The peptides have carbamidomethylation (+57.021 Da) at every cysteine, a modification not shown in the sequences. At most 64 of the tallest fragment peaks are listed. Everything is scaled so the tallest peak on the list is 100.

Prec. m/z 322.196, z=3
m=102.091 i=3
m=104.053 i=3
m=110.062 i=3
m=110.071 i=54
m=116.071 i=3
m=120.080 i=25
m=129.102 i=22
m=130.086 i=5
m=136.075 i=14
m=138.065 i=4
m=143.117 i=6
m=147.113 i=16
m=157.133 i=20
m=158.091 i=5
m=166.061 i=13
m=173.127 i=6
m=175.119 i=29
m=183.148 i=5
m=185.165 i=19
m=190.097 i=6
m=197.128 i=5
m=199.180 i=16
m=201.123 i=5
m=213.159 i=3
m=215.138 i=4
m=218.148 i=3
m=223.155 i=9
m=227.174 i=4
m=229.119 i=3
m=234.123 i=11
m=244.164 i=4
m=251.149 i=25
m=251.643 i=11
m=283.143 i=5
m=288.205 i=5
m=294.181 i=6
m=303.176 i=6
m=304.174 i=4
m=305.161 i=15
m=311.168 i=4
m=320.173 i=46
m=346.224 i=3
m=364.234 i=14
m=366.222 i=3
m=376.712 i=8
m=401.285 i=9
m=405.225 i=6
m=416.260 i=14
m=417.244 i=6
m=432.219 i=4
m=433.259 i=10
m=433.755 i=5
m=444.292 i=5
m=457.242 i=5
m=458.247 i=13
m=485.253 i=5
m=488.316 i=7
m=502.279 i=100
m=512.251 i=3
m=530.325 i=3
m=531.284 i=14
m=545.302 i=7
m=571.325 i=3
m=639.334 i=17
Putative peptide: VLLHPMVR 99%
Mods: none | Formula: C44H77N13O9S | Calculated monoisotopic mass: 963.5688 Da | Bond coverage: 6 of 7 | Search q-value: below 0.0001 | Precursor neutral mass: 963.566 Da | Residues the ladder does not order: M6-V7
Labelled peaks:
- imm M, 104.053
- imm H, 110.071
- y1-NH3, 158.091
- y1, 175.119
- a2, 185.165
- int(LL-CO), 199.180
- b2, 213.159
- int(LH-CO), 223.155
- int(LL), 227.174
- int(LH), 251.149
- y4++, 251.643
- y5++, 320.173
- int(LLH), 364.234
- y6++, 376.712
- y3, 405.225
- y7++, 433.259
- y4-NH3, 485.253
- y4, 502.279
- y5, 639.334

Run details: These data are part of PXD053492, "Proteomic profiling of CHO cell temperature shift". Source organism: Cricetulus griseus. Experimental condition: strain: CHO-K1 (monoclonal antibody producing); material: cells; medium: SFM-II; treatment: temperature shift to 31 °C. For digestion, trypsin was used. Mass spectrometer: Orbitrap Eclipse. Fragmentation method: HCD.